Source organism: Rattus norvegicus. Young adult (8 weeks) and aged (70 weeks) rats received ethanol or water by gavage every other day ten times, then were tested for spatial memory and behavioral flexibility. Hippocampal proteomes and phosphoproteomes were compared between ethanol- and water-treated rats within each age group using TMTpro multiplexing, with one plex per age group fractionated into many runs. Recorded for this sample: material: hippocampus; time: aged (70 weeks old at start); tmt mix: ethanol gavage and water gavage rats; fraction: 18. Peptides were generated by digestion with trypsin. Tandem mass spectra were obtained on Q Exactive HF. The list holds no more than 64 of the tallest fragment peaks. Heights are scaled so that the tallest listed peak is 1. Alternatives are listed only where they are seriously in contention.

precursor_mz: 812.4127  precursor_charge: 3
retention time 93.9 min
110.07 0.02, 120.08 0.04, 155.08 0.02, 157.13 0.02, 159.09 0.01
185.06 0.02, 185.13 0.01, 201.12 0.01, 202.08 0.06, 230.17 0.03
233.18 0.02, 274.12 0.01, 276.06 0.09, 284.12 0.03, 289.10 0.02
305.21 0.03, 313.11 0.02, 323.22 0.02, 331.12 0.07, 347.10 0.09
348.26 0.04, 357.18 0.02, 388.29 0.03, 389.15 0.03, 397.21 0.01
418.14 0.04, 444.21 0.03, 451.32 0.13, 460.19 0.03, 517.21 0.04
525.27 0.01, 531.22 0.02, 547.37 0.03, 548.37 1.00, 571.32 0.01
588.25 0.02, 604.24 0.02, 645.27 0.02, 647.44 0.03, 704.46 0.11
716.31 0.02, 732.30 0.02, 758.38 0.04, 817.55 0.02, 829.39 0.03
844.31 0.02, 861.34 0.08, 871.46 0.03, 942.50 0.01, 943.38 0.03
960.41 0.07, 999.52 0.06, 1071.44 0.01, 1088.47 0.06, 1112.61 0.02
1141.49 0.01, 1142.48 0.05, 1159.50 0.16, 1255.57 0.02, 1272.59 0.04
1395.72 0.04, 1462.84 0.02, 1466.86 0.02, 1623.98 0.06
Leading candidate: NSEIC[Carbamidomethyl]QEVQAIC[Carbamidomethyl]DALGVPK[TMTpro], 0.99
Formula: C96[13C]7H172N26[15N]2O35S2; Calculated mass: 2434.2157 Da; Precursor error: +0.2 ppm; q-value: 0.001; Observed mass: 2434.216 Da; Order not shown by the fragments: N1-S2, C12-A14
Identified fragments: internal AI-CO = 157.13 | b2-NH3 = 185.06 | internal AI = 185.13 | b2 = 202.08 | internal IC[Carbamidomethyl] = 274.12 | internal C[Carbamidomethyl]D = 276.06 | internal C[Carbamidomethyl]Q = 289.10 | cleaved tag = 305.21 | b3-H2O = 313.11 | b3 = 331.12 | internal C[Carbamidomethyl]DA = 347.10 | internal QEV = 357.18 | internal IC[Carbamidomethyl]D = 389.15 | internal C[Carbamidomethyl]QE = 418.14 | b4 = 444.21 | y1 = 451.32 | internal AIC[Carbamidomethyl]D = 460.19 | internal C[Carbamidomethyl]QEV = 517.21 | internal EIC[Carbamidomethyl]Q = 531.22 | y2 = 548.37 | b5 = 604.24 | y3 = 647.44 | y4 = 704.46 | b6 = 732.30 | y5 = 817.55 | b7-NH3 = 844.31 | b7 = 861.34 | b8-NH3 = 943.38 | b8 = 960.41 | b9-NH3 = 1071.44 | b9 = 1088.47 | b10-H2O = 1141.49 | b10-NH3 = 1142.48 | b10 = 1159.50 | b11-NH3 = 1255.57 | b11 = 1272.59